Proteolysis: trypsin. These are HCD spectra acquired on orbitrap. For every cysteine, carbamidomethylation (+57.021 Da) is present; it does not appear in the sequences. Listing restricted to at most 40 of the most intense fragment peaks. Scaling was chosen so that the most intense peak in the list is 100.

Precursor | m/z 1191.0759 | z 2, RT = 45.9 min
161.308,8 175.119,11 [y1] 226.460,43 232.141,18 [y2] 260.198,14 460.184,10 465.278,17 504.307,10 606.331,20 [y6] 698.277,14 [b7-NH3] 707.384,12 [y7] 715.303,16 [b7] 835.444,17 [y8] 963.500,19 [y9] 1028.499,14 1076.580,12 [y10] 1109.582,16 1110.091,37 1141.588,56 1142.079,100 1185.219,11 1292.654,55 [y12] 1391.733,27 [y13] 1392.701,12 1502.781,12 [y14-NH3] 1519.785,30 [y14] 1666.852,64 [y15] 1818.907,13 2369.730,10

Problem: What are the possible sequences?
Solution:
1. ANNSDNVFQVSEIQQTGAFVGR, probability 99%

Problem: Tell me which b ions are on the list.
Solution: b7.